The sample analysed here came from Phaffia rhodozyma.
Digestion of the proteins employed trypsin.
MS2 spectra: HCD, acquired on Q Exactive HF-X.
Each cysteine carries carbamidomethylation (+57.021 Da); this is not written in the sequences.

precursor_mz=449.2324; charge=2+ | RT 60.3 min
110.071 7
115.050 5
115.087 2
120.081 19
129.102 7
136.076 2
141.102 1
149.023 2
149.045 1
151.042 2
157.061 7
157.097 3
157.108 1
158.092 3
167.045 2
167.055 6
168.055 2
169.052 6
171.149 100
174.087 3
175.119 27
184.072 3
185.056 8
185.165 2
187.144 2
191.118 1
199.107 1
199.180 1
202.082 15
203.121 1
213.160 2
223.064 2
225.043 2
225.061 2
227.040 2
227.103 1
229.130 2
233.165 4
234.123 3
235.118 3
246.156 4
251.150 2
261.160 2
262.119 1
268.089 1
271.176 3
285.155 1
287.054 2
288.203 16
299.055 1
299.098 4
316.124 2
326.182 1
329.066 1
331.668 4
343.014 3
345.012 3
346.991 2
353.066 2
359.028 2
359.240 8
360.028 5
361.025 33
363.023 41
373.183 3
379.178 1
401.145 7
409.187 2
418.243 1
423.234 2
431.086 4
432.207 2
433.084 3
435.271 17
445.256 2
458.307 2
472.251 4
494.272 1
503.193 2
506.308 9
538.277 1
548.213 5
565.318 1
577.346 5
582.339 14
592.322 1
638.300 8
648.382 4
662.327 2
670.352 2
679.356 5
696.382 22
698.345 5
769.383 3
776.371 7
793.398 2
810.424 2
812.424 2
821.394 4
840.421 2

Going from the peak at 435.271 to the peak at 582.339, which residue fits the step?
Here the gap is 147.068, a match for phenylalanine (F) with its residue mass of 147.068.

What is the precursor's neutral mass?
Neutral mass = 2 × (m/z − 1.00728) = 896.450 Da.

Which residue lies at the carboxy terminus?
R, that is, arginine.

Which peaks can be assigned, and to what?
175.119 (y1), 288.203 (y2), 435.271 (y3), 582.339 (y4), 696.382 (y5), 810.424 (y6), 202.082 (b2), 316.124 (b3), 157.108 (y1-H2O), 158.092 (y1-NH3), 271.176 (y2-NH3), 418.243 (y3-NH3), 565.318 (y4-NH3), 679.356 (y5-NH3), 793.398 (y6-NH3), 184.072 (b2-H2O), 185.056 (b2-NH3), 299.098 (b3-NH3), 174.087 (a2), 409.187 (int. NFF), 120.081 (imm. F)

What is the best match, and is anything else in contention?
SNNFFLR - 99%

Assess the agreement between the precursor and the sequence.
The error is -0.2 ppm, given a calculated m/z of 449.2325.